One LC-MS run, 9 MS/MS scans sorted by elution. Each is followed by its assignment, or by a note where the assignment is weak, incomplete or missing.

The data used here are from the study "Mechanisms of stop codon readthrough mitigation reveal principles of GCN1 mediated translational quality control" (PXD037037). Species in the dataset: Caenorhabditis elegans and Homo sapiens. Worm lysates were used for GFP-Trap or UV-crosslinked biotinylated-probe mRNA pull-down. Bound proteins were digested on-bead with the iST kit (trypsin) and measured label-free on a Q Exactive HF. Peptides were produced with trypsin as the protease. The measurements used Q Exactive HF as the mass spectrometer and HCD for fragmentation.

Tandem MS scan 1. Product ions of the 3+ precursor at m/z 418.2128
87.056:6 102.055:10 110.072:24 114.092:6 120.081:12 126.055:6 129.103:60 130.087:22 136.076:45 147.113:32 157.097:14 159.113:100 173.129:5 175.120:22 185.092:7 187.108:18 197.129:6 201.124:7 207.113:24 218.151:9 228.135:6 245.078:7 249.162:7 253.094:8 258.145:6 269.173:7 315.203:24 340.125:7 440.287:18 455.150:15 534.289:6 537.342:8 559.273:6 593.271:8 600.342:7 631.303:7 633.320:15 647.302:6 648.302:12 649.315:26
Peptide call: DSHDMKPPPVK isolated at M+2, 99%
Elemental formula: C54H87N15O17S; Bond coverage: 5 of 10; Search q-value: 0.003
What each peak is: y1-H2O at 129.103 | y1 at 147.113 | immonium H at 110.072 | y1-NH3 at 130.087 | y4 at 440.287 | b4 at 455.150 | y5 at 537.342 | y5 2+ at 269.173 | b3 at 340.125

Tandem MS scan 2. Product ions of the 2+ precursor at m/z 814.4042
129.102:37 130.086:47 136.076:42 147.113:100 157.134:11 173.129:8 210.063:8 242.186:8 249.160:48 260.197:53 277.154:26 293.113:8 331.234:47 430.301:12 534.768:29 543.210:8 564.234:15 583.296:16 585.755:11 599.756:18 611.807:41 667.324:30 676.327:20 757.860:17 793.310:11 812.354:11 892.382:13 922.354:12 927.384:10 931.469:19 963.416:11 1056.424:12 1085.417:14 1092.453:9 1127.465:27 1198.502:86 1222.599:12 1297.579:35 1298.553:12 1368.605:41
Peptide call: LYEGPHDDEAAVAIK, 99%
Elemental formula: C72H110N18O25; Bond coverage: 14 of 14; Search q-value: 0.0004
What each peak is: y1 at 147.113 | b11 at 1198.502 | y2 at 260.197 | a2 at 249.160 | y3 at 331.234 | y1-NH3 at 130.086 | immonium Y at 136.076 | b13 at 1368.605 | y12 2+ at 611.807 | y1-H2O at 129.102 | b12 at 1297.579 | y13-H2O 2+ at 667.324 | y10 2+ at 534.768 | b10 at 1127.465 | b2 at 277.154 | y13 2+ at 676.327 | y9 at 931.469 | b11 2+ at 599.756 | y14 2+ at 757.860 | y11 2+ at 583.296 | b10 2+ at 564.234 | y4 at 430.301 | y12 at 1222.599 | b9 at 1056.424 | b7 at 812.354 | b8 at 927.384 | y2-H2O at 242.186 | int(YE) at 293.113

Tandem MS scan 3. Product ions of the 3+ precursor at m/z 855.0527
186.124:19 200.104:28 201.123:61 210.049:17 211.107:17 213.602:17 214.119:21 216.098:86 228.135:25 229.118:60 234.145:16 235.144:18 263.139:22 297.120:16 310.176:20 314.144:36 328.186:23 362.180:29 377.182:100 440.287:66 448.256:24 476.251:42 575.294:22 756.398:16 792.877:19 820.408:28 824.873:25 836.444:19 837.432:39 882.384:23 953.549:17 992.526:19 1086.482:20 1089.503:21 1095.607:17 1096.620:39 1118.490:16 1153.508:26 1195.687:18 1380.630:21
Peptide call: EVVAGSQEN[Deamidated]GQDYEHVQM[Oxidation]LQER, 60%
What each peak is: int(AGS) at 216.098 | a2 at 201.123 | b2 at 229.118 | y6 at 820.408 | int(VAG) at 228.135 | y13 2+ at 824.873 | y14 2+ at 882.384 | b3 at 328.186 | b3-H2O at 310.176 | y19-CH4SO 2+ at 1086.482 | y13-CH4SO 2+ at 792.877 | y8-CH4SO at 992.526 | b2-H2O at 211.107 | y6-CH4SO at 756.398 | y19 2+ at 1118.490

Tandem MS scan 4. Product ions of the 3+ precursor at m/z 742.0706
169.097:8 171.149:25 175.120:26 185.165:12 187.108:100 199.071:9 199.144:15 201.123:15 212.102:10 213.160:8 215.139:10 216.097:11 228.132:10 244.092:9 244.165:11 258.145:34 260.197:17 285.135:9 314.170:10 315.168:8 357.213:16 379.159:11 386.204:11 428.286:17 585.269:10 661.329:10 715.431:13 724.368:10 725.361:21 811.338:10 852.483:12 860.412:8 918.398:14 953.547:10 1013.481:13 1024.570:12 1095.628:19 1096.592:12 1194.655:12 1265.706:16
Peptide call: AK[Carboxymethyl]VNSSSQVAVAATHSLSPALK, 70%
What each peak is: b2 at 258.145 | y11 at 1095.628 | y4 at 428.286 | y2 at 260.197 | b3 at 357.213 | y13 at 1265.706 | y7 at 715.431 | b10-NH3 at 1013.481 | y8 at 852.483 | y10 at 1024.570 | int(SQVA) at 386.204 | y9 at 953.547 | int(SQV) at 315.168 | b8 at 860.412

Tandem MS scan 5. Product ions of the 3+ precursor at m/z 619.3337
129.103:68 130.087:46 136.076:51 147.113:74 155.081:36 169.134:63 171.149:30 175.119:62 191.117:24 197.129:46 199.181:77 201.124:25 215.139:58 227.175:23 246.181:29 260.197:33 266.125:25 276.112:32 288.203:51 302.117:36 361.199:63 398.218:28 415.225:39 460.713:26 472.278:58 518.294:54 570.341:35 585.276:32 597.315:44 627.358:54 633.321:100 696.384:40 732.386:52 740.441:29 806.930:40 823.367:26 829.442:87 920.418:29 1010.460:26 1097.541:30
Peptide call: ELNNLRYPDIGPINAR isolated at M+1, 90%
Elemental formula: C81H131N25O25; Bond coverage: 5 of 15; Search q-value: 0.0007
What each peak is: y1 at 175.119 | a2 at 215.139 | y6 at 627.358 | immonium Y at 136.076 | y14 2+ at 806.930 | y5 at 570.341 | b9-H2O at 1097.541 | y7 at 740.441

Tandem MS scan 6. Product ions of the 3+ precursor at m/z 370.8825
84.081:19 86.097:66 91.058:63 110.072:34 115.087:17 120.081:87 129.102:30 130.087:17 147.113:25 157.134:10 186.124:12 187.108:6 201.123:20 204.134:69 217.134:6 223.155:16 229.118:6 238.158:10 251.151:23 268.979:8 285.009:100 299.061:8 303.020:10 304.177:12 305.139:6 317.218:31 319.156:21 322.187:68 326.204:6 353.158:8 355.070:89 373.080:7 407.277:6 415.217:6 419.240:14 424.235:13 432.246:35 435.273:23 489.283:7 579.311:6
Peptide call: AIHIPFN[Deamidated]LGK, 99%
Elemental formula: C53H83N13O13; Bond coverage: 7 of 9; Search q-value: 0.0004
What each peak is: immonium F at 120.081 | y2 at 204.134 | b3 at 322.187 | immonium L/I at 86.097 | y4 at 432.246 | immonium H at 110.072 | y3 at 317.218 | y1-H2O at 129.102 | y1 at 147.113 | b4 at 435.273 | int(IH) at 251.151 | int(N[Deamidated]L-CO) at 201.123 | immonium K-NH3 at 84.081 | y1-NH3 at 130.087 | int(IH-CO) at 223.155 | y2-H2O at 186.124 | b3-H2O at 304.177 | a2 at 157.134 | y5 at 579.311 | y2-NH3 at 187.108 | a4 at 407.277 | int(N[Deamidated]L) at 229.118 | y4-NH3 at 415.217

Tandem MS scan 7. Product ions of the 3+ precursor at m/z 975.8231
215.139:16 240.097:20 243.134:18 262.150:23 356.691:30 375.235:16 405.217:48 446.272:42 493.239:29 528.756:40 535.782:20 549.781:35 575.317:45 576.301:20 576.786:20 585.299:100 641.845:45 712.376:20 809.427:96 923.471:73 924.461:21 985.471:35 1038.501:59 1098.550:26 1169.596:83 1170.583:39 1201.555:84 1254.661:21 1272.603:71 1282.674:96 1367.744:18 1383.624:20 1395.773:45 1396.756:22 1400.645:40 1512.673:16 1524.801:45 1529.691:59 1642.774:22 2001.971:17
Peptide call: LNQSQREELALIEQAYDNPHEALSR isolated at M+1, 99%
Elemental formula: C124H198N38O44; Bond coverage: 16 of 24; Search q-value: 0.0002
What each peak is: b10 2+ at 585.299 | y7 at 809.427 | b11 at 1282.674 | y10 at 1201.555 | b10 at 1169.596 | y8 at 923.471 | y11 at 1272.603 | y9 at 1038.501 | y13 at 1529.691 | y7 2+ at 405.217 | b11 2+ at 641.845 | b12 at 1395.773 | y5 at 575.317 | b13 at 1524.801 | y4 at 446.272 | y12 at 1400.645 | b9 2+ at 549.781 | b8 at 985.471 | y6 2+ at 356.691 | b8 2+ at 493.239 | b9 at 1098.550 | y2 at 262.150 | y14 at 1642.774 | y12-NH3 at 1383.624 | b10-H2O 2+ at 576.301 | b10-NH3 2+ at 576.786 | y6 at 712.376 | int(EL) at 243.134 | b17 at 2001.971 | y3 at 375.235 | int(EL-CO) at 215.139 | y13-NH3 at 1512.673

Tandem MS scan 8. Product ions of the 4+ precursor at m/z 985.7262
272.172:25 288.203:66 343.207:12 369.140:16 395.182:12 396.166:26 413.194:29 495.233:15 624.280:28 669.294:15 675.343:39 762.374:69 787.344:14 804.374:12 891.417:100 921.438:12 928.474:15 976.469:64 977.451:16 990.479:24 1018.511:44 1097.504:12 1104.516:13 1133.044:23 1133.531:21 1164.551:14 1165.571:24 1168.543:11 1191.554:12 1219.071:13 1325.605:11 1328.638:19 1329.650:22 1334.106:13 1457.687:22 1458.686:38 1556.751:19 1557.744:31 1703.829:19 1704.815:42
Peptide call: LLNTTAENAGTSVTETAAETVRDTETASNVESGSSTAPR isolated at M+1, 90%
Elemental formula: C158H264N48O69; Bond coverage: 15 of 38; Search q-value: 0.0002
What each peak is: y9 at 891.417 | y8 at 762.374 | b34 2+ at 1704.815 | y7 at 675.343 | y2 at 272.172 | y10 at 990.479 | y22 2+ at 1133.044 | b9 at 928.474 | b23-H2O 2+ at 1164.551 | y11 at 1104.516 | y24 2+ at 1219.071 | y26 2+ at 1334.106 | y12 at 1191.554 | y3 at 343.207 | y21 2+ at 1097.504 | y26-NH3 2+ at 1325.605 | y23 2+ at 1168.543

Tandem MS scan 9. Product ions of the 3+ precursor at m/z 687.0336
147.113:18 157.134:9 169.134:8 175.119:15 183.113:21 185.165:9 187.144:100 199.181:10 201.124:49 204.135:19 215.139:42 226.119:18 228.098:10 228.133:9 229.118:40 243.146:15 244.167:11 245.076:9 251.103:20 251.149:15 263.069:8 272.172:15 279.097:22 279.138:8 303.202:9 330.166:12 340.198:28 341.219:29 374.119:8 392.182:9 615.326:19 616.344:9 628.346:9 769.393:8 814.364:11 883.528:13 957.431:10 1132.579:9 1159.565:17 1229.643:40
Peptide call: LDSSALNKPPEEVFDIVGK isolated at M+1, 90%
Elemental formula: C92H148N22O31; Bond coverage: 6 of 18; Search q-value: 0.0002
What each peak is: a2 at 201.124 | y11 at 1229.643 | b2 at 229.118 | int(NKP) at 340.198 | y11 2+ at 615.326 | y2 at 204.135 | y1 at 147.113 | y3 at 303.202 | y10 at 1132.579